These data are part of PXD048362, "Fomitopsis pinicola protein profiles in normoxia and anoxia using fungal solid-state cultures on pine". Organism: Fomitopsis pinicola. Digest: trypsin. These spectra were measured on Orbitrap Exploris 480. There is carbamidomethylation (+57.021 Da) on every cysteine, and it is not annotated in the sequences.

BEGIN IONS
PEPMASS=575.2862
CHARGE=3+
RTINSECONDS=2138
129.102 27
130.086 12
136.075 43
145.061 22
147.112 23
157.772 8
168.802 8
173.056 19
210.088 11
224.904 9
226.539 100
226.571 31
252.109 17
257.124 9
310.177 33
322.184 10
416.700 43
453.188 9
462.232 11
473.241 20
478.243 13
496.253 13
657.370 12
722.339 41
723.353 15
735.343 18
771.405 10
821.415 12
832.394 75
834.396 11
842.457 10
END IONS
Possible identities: {"AHLSSPEVAPCIESAR": 0.90}
Modifications: only the fixed ones
Share of listed intensity explained: 34%
Protein: Adenosine kinase (FOMPIDRAFT_1024210, S8E7N0)
Position in protein: 142-157
Order not shown by the fragments: A1-L3, P6-E7, C11-I12, E13-R16
Peak identities: y4+ at 462.232; y6+ at 735.343; y7+ at 832.394; y7++ at 416.700; b3+ at 322.184; b5+ at 496.253; b7+ at 722.339; b8+ at 821.415; b5-H2O+ at 478.243